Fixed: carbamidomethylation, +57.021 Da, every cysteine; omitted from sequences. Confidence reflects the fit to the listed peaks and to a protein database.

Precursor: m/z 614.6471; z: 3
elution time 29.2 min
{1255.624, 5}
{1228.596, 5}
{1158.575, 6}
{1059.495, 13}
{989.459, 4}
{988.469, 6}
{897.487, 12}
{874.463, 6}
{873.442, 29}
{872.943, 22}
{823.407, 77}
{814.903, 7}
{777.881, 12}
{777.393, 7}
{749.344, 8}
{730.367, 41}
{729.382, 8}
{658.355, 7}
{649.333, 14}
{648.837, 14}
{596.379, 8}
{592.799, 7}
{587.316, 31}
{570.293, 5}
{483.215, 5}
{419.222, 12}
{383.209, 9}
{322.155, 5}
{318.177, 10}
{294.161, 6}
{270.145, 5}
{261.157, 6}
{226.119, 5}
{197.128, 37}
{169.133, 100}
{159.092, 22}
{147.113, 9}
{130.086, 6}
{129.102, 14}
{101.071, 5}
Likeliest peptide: PVWYAGRDPAAAPATGNK
Certainty: 0.99
Modified residues: none; Chemical formula: C83H124N24O24; Monoisotopic mass: 1840.9220 Da; Bonds covered: 12 of 17; Protein match: 2-oxoglutarate dehydrogenase complex component E1 (OGDH, Q02218); Residues: 982-999; Measured neutral mass: 1840.919 Da; Order taken from the database: A5-D8, P9-A10, P13-A14
What each peak is: 129.102: y1-H2O, 130.086: y1-NH3, 147.113: y1, 159.092: imm(W), 169.133: a2, 197.128: b2, 261.157: y2, 270.145: internal PAT, 294.161: y6^2+, 318.177: y3, 383.209: b3, 419.222: y4, 570.293: y6-NH3, 587.316: y6, 592.799: b11^2+, 648.837: y14^2+, 649.333: y14^2+ 13C, 658.355: y7, 729.382: y8, 730.367: y15^2+, 814.903: y16-NH3^2+, 823.407: y16^2+, 872.943: y17^2+, 873.442: y17^2+ 13C, 897.487: y10, 1255.624: b12

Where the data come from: The sample material stems from Homo sapiens. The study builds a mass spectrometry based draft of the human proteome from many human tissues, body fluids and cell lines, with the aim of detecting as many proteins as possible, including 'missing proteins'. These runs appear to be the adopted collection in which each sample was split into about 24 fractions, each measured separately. The peptides result from digestion with trypsin. Ions fragmented via HCD.